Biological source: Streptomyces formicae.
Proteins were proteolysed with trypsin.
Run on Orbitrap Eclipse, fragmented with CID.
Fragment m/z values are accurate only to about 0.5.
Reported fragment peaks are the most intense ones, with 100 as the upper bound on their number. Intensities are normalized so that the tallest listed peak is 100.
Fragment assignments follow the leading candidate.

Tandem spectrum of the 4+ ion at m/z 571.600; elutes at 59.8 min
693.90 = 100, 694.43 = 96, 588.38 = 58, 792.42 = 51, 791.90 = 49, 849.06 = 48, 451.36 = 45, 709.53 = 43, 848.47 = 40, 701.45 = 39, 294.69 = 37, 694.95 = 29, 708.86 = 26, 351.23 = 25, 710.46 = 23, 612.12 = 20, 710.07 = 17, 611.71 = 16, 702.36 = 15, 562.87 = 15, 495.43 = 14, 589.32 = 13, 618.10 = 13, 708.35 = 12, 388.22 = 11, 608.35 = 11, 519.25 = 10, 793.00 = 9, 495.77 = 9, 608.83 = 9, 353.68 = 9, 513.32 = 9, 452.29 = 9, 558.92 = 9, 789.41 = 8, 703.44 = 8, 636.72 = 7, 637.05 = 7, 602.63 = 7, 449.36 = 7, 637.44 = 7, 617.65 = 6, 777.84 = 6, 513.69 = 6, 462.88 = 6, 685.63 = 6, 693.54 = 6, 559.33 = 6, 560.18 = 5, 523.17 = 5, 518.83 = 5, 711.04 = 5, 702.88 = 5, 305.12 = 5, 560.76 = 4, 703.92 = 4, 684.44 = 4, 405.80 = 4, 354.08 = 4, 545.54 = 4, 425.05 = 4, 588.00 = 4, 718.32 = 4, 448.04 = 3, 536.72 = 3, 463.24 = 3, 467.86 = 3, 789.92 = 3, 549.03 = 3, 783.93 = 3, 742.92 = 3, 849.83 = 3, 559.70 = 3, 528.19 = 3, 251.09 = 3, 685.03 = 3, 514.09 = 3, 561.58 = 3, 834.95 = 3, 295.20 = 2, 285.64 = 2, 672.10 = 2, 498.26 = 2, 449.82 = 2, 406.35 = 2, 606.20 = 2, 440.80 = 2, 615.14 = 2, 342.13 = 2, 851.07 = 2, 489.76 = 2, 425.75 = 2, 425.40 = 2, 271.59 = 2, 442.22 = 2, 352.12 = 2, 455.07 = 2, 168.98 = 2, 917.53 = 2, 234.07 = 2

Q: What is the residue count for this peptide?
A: 16 residues long.

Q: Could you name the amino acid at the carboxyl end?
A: Residue: lysine (K).

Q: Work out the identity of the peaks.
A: b11++ at 693.90; y2+ at 588.38; b13++ at 792.42; y1+ at 451.36; b14++ at 848.47; y3+ at 701.45; y2++ at 294.69; y3++ at 351.23; y3+ 13C at 702.36; y2+ 13C at 589.32; b9++ at 608.35; b4++ at 353.68; y1+ 13C at 452.29; b8++ at 558.92; y12++ at 789.41; b2+ at 463.24

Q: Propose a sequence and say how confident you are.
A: [TMTpro]-GTSRPITVVGNPVLHK[TMTpro] (prob. 99%)

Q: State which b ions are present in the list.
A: b2, b4, b8, b9, b11, b13 and b14.

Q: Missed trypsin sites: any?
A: No, none.

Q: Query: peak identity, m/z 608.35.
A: The ion at m/z 608.35 is b9++, corresponding to the first 9 residues (GTSRPITVV), charge 2+.